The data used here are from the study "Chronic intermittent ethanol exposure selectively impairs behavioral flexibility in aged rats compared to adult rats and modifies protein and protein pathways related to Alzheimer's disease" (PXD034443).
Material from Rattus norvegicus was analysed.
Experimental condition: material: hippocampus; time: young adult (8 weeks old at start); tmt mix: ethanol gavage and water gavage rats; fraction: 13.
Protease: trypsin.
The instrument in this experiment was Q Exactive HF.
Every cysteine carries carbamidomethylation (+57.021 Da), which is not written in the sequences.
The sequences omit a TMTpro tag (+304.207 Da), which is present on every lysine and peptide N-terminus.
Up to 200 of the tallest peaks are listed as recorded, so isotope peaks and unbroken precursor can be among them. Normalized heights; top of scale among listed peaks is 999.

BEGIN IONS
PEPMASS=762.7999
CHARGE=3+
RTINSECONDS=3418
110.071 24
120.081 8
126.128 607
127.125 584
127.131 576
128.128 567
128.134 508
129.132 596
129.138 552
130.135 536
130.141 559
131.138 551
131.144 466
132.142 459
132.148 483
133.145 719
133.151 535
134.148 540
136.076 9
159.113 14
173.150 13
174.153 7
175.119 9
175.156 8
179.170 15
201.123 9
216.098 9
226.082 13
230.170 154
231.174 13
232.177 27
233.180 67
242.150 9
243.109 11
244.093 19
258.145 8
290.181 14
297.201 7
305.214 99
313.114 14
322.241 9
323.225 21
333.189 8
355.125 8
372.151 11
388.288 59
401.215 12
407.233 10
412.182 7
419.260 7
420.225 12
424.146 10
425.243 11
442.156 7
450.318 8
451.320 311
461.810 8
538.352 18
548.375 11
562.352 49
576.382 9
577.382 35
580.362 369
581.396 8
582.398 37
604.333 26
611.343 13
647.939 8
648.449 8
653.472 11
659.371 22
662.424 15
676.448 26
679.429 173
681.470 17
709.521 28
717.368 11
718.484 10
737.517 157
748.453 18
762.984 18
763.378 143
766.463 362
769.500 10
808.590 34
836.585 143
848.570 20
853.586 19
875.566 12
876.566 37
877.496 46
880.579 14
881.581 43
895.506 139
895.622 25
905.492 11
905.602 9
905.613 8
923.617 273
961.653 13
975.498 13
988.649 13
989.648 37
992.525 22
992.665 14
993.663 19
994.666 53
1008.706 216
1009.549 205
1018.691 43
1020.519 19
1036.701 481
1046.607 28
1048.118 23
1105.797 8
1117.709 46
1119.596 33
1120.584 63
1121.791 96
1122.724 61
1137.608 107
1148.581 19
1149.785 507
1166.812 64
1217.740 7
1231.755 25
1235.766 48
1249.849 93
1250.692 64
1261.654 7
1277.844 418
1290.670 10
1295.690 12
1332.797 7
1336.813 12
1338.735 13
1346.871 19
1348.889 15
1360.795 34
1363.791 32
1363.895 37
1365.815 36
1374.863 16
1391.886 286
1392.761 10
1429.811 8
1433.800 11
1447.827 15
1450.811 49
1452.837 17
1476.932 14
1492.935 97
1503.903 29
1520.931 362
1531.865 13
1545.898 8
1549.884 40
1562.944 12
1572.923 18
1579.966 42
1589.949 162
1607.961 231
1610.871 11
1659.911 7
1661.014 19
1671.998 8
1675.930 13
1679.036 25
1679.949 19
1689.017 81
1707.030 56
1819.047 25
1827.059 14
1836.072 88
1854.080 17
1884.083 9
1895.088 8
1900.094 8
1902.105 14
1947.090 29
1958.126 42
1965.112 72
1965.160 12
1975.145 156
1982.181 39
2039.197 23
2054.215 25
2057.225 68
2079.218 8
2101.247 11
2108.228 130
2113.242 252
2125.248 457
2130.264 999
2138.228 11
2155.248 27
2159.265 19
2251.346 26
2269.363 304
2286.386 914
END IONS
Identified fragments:
m/z 451.32: y1
m/z 580.36: y2
m/z 679.43: y3
m/z 766.46: y4
m/z 895.51: y5
m/z 1009.55: y6
m/z 1137.61: y7
m/z 1250.69: y8
m/z 1450.81: y10
m/z 1549.88: y11
m/z 737.52: b1
m/z 836.59: b2
m/z 923.62: b3
m/z 1036.70: b4
m/z 1149.79: b5
m/z 1277.84: b6
m/z 1391.89: b7
m/z 1520.93: b8
m/z 1607.96: b9
m/z 1707.03: b10
m/z 1836.07: b11
m/z 562.35: y2-H2O
m/z 748.45: y4-H2O
m/z 877.50: y5-H2O
m/z 992.53: y6-NH3
m/z 1119.60: y7-H2O
m/z 1120.58: y7-NH3
m/z 1531.87: y11-H2O
m/z 905.60: b3-H2O
m/z 1018.69: b4-H2O
m/z 1374.86: b7-NH3
m/z 1503.90: b8-NH3
m/z 1589.95: b9-H2O
m/z 1689.02: b10-H2O
m/z 1819.05: b11-NH3
m/z 709.52: a1
m/z 808.59: a2
m/z 895.62: a3
m/z 1008.71: a4
m/z 1121.79: a5
m/z 1249.85: a6
m/z 1363.90: a7
m/z 1492.94: a8
m/z 1579.97: a9
m/z 1679.04: a10
m/z 2286.39: precursor
m/z 201.12: int(SL)
m/z 216.10: int(NE-CO)
m/z 226.08: int(NE-H2O)
m/z 242.15: int(LQ)
m/z 243.11: int(QN)
m/z 244.09: int(NE)
m/z 372.15: int(QNE)
m/z 305.21: cleaved tag
m/z 126.13: reporter ion
m/z 127.13: reporter ion
m/z 127.13: reporter ion
m/z 128.13: reporter ion
m/z 128.13: reporter ion
m/z 129.13: reporter ion
m/z 129.14: reporter ion
m/z 130.14: reporter ion
m/z 130.14: reporter ion
m/z 131.14: reporter ion
m/z 131.14: reporter ion
m/z 132.14: reporter ion
m/z 132.15: reporter ion
m/z 133.15: reporter ion
m/z 133.15: reporter ion
m/z 134.15: reporter ion
Proposed sequence: KVSLLQNESVEK
Estimated confidence: 99%
Other candidates: none
PTMs: only the fixed ones | Formula: C83[13C]21H179N19[15N]6O30 | Precursor mass error: +0.1 ppm | Bond coverage: 11 of 11 | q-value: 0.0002 | From protein: TNF receptor-associated factor (Traf3, A0A0G2K7X2) | Position in protein: 315-326 | Organism: Rattus norvegicus | Order not fixed by the main ion series: none